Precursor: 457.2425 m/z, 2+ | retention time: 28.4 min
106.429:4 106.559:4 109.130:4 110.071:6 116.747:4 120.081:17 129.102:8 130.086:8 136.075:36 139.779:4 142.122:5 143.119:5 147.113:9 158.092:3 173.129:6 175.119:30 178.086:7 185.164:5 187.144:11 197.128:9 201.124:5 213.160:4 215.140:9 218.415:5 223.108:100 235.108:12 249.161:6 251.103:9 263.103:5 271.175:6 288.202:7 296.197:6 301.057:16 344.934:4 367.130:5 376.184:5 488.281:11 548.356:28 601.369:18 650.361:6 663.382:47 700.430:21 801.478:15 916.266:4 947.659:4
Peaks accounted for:
  175.119 y1 +R
  288.202 y2 +L
  548.356 y4 +FI
  663.382 y5 +D
  251.103 b2 +SY
  158.092 y1-NH3
  271.175 y2-NH3
  223.108 a2
  235.108 internal DF-CO
  263.103 internal DF
  376.184 internal DFI
  120.081 imm F
  136.075 imm Y
Candidates:
#1 SYDFILR: 0.85
Mass error: -0.1 ppm
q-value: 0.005
From protein: aspartate--tRNA ligase (H312_00724, A0A059F3N5)
Protein positions: 44-50
Residues the ladder does not order: S1-Y2, F4-I5
Looks chimeric with: ITVLEALR, charge 2, m/z 457.79; its peaks: b2 215.140, y4 488.281, y5 601.369, y6 700.430, y7 801.478

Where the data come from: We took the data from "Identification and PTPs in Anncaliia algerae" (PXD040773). The sample originates from Anncaliia algerae. The sample: material: purified polar tubes from germinated spores; extract: total extract: 2.5% SDS with 100 mM DTT. enzyme=trypsin. Measured on Q Exactive HF (HCD).